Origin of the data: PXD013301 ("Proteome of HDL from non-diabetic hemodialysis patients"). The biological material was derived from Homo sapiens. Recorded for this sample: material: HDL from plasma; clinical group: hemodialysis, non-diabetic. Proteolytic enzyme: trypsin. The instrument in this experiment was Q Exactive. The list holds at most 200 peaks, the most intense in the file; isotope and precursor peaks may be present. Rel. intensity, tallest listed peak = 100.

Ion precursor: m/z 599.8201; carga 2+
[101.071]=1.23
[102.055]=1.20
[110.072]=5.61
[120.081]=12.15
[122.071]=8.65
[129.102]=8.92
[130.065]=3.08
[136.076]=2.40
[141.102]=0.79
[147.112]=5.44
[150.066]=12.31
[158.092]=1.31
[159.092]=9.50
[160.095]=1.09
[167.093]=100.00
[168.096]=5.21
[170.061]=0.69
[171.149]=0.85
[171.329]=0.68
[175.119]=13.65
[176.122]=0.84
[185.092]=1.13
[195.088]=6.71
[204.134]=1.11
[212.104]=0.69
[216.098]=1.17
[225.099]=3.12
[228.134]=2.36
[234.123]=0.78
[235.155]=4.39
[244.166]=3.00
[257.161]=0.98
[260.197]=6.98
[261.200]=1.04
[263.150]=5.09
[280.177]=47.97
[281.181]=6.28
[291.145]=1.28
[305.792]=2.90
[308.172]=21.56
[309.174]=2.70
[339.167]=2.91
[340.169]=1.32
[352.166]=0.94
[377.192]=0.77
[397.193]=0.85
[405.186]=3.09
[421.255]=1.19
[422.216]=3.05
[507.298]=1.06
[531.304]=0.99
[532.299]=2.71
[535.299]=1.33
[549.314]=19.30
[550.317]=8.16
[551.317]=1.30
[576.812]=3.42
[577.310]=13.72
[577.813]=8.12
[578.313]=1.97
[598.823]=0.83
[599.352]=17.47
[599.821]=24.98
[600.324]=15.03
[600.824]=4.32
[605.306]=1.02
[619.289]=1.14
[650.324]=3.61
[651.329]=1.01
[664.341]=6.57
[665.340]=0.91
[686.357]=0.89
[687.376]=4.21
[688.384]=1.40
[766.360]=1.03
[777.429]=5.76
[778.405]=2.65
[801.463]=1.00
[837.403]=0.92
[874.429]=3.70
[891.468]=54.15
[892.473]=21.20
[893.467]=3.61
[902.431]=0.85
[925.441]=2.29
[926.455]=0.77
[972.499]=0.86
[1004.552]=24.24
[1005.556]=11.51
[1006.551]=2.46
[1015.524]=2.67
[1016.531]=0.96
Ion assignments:
y1 +R 175.12
y3 +FV 421.26
y4 +Q 549.31
y5 +D 664.34
y6 +I 777.43
y7 +N 891.47
y8 +I 1004.55
b2 +H[+57.0215]I 308.17
b3 +N 422.22
b4 +I 535.30
b5 +D 650.32
y1-NH3 158.09
y2-NH3 257.16
y4-H2O 531.30
b3-NH3 405.19
a1 167.09
a2 280.18
parent(2+) 599.82
int IN 228.13
Imm-Q 101.07
Imm-H 110.07
Imm-F 120.08
a1 13C 168.10
y1 13C 176.12
a2 13C 281.18
b2 13C 309.17
y4 13C 550.32
y4 13C2 551.32
parent(2+) 13C 600.32
parent(2+) 13C2 600.82
b5 13C 651.33
y5 13C 665.34
y7 13C 892.47
y8 13C 1005.56
y8 13C2 1006.55
Candidates:
- H[+57.0215]INIDQFVR [low, 60%]
- [+57.0215]-HINIDQFVR [very low, 30%]
Too few site-determining ions to place the modification firmly.
Source protein: Apolipoprotein B-100 (APOB, P04114)
Location: 2101-2109